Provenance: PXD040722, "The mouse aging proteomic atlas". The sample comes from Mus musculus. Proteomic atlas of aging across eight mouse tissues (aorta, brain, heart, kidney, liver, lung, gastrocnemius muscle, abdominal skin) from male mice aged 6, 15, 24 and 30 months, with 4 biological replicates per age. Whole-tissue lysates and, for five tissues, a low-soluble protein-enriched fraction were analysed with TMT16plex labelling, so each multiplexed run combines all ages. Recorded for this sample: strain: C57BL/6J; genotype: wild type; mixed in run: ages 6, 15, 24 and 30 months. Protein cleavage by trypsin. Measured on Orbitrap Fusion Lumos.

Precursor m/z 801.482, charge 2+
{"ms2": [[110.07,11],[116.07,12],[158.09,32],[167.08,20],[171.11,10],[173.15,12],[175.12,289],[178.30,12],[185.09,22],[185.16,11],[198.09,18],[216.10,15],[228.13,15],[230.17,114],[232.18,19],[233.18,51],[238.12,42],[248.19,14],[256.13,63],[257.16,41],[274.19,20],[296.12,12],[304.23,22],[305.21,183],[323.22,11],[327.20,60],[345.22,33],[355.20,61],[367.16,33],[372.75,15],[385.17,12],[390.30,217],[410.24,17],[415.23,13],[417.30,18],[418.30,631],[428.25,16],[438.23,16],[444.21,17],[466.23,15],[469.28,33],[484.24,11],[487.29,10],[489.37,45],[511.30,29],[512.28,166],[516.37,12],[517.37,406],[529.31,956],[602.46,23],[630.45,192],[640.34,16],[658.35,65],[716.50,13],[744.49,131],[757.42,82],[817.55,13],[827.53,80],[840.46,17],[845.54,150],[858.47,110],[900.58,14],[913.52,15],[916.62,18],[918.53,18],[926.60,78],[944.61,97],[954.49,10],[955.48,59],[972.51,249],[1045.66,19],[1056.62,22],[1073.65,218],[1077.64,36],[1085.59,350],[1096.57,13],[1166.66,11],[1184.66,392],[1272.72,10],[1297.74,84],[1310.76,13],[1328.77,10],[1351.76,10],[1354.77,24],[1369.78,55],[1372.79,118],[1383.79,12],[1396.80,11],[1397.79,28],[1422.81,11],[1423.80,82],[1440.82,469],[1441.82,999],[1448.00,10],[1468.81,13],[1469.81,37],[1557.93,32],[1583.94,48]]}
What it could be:
1) [+304.2071]-LVINTVEPSAVR: confident, 99%
Modifications: a TMTpro tag on the N-terminus; Monoisotopic mass: 1600.9473 Da; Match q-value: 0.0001; Protein match: Epidermal growth factor receptor kinase substrate 8-like protein 1 (Eps8l1, Q8R5F8); Measured neutral mass: 1600.949 Da
Identified fragments: 158.09: y1-NH3+ | 167.08: int. PS-H2O | 171.11: int. AV | 175.12: y1+ | 185.09: int. PS | 198.09: int. NT-H2O | 216.10: int. NT | 228.13: int. IN | 238.12: int. PSA-H2O | 256.13: int. PSA | 257.16: y2-NH3+ | 274.19: y2+ | 305.21: tag ion | 327.20: int. VIN | 345.22: y3+ | 355.20: int. PSAV | 385.17: int. EPSA | 390.30: a1+ | 415.23: y4-NH3+ | 418.30: b1+ | 428.25: int. VINT | 444.21: int. NTVE | 489.37: a2+ | 511.30: y5-H2O+ | 512.28: y5-NH3+ | 517.37: b2+ | 529.31: y5+ | 602.46: a3+ | 630.45: b3+ | 640.34: y6-H2O+ | 658.35: y6+ | 716.50: a4+ | 744.49: b4+ | 757.42: y7+ | 817.55: a5+ | 827.53: b5-H2O+ | 840.46: y8-H2O+ | 845.54: b5+ | 858.47: y8+ | 916.62: a6+ | 926.60: b6-H2O+ | 944.61: b6+ | 954.49: y9-H2O+ | 955.48: y9-NH3+ | 972.51: y9+ | 1045.66: a7+ | 1056.62: b7-NH3+ | 1073.65: b7+ | 1085.59: y10+ | 1166.66: y11-H2O+ | 1184.66: y11+ | 1310.76: b10-H2O+ | 1328.77: b10+